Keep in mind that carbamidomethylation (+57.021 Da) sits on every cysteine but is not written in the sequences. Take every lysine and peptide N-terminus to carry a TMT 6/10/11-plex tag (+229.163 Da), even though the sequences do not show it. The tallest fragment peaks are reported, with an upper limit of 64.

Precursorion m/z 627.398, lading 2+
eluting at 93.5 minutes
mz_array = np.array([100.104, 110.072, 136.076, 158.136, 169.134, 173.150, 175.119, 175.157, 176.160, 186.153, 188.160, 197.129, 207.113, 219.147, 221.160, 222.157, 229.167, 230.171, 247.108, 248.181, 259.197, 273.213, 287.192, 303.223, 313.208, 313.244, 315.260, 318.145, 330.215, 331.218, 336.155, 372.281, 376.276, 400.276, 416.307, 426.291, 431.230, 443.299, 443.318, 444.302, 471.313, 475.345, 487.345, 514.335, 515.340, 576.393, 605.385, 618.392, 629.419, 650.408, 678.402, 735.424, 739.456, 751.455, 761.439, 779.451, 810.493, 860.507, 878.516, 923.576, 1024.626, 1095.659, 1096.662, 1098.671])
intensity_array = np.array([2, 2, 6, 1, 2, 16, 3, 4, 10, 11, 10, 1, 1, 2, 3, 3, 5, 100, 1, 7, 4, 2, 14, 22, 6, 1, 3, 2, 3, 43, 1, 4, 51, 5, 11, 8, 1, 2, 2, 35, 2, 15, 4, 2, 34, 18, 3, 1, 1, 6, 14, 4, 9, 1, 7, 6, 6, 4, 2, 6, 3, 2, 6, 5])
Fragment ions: 136.076: imm. Y; 230.171: tag ion; 303.223: a1; 318.145: int. AYT-H2O; 331.218: b1; 336.155: int. AYT; 376.276: y1; 416.307: a2; 426.291: b2-H2O; 444.302: b2; 475.345: y2; 487.345: a3; 515.340: b3; 576.393: y3; 618.392: p-H2O++; 650.408: a4; 678.402: b4; 739.456: y4; 751.455: a5; 761.439: b5-H2O; 779.451: b5; 810.493: y5; 860.507: b6-H2O; 878.516: b6; 923.576: y6
Proposed peptide: TLAYTVK
Reliability: almost certain, 99%
Close rivals: none in contention
Calculated monoisotopic mass: 1252.7797 Da | Matched intensity: 72% | Cleavages seen: 6 of 6 | Protein match: SAM domain-containing protein (EMIHUDRAFT_451313, R1C5C2) | Residues: 123-129 | Order not shown by the fragments: none

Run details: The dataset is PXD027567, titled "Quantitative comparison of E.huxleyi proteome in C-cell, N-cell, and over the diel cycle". Species: Emiliania huxleyi. Quantitative TMT proteomics of whole-cell Emiliania huxleyi proteome over a 24 hour light/dark cycle, and comparing calcifying C-cells with non-calcifying N-cells. The design samples time points across the diel cycle. Proteolysis was carried out with trypsin. Instrument and fragmentation method: Q Exactive HF, HCD.